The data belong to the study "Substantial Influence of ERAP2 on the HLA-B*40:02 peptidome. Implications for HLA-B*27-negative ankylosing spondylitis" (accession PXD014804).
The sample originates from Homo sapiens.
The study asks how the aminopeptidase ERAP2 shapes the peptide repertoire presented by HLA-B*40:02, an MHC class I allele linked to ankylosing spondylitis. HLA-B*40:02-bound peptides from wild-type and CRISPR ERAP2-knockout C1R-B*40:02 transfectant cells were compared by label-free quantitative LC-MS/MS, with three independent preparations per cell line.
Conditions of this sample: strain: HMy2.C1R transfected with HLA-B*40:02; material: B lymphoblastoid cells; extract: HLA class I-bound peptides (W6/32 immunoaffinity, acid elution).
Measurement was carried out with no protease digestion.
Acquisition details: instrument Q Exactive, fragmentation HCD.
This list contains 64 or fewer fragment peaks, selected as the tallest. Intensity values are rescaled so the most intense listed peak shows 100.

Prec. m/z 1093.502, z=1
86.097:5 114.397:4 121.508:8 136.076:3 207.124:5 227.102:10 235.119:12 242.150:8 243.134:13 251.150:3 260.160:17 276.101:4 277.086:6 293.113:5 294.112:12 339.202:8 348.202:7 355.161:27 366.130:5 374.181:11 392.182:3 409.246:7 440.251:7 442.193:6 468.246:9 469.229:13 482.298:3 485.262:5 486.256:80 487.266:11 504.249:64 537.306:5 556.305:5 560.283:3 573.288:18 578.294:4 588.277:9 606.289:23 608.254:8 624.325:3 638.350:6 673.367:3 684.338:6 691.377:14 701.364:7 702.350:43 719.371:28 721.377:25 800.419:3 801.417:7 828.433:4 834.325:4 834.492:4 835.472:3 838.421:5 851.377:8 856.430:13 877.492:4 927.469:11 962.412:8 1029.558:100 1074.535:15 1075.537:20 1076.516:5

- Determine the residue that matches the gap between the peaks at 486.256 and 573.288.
  The step is 87.032; serine (S) has residue mass 87.032 and matches it.

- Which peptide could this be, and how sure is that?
  IEYDSPEQL
Probability: 99%

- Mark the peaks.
  y4 (486.26), internal PEQ (355.16), y5 (573.29), y2 (260.16), b2 (243.13), y4-NH3 (469.23), y4-H2O (468.25), b5 (608.25), y7 (851.38), b8 (962.41), y2-H2O (242.15), internal SPEQ (442.19), internal YDS (366.13), immonium L/I (86.10), immonium Y (136.08)

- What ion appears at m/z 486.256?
  You are looking at y4 at m/z 486.256, which corresponds to the last 4 residues (PEQL), charge 1+.

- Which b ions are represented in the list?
  b2, b5 and b8.

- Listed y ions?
  y2, y4, y5 and y7.